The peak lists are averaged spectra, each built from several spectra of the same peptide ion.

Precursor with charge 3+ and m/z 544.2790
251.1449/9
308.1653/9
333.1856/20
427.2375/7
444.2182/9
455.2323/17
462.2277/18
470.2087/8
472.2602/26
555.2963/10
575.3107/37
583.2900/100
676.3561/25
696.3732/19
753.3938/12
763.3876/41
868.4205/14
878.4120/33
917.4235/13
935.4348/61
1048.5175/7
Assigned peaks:
251.1449: b2
308.1653: b3
333.1856: y2
427.2375: a4
444.2182: y3-18
455.2323: b4
462.2277: y3
470.2087: internal HGFQ
555.2963: a5
575.3107: y4
583.2900: b5
676.3561: y5
696.3732: b6
753.3938: b7
763.3876: y6
868.4205: b8
878.4120: y7
917.4235: y8-18
935.4348: y8
1048.5175: y9
Sequence: IHGFQLGDSTLEWK
Est. probability: 99%
Modifications: none; Formula: C75H111N19O22; Bond coverage: 11 of 13; Residues the ladder does not order: I1-H2, W13-K14

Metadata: Organism of origin: Zea mays. Fragmentation used: CID.